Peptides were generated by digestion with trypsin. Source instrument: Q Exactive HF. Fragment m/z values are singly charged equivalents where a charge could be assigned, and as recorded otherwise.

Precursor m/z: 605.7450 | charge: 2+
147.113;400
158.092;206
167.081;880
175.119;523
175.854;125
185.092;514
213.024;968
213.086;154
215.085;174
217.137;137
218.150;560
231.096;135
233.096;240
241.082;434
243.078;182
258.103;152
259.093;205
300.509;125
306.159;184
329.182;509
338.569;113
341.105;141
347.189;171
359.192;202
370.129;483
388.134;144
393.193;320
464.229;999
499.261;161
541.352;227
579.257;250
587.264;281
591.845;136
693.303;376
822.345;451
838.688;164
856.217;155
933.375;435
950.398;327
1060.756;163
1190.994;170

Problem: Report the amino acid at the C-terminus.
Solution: Arginine, written R.

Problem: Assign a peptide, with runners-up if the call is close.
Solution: EMQENDASMR 99%

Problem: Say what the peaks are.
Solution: 464.23 (y4); 175.12 (y1); 822.35 (y7); 933.38 (y8-NH3); 693.30 (y6); 950.40 (y8); 393.19 (y3); 579.26 (y5); 233.10 (a2); 158.09 (y1-NH3); 306.16 (y2); 243.08 (b2-H2O)

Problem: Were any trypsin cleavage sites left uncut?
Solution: Zero missed sites.

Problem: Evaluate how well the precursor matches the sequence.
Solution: Calculation gives m/z 605.7450, hence an error of 0.0 ppm.

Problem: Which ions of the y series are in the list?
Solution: y1, y2, y3, y4, y5, y6, y7 and y8.

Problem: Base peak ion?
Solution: Identity of m/z 464.229: y4 - the last 4 residues (ASMR), charge 1+.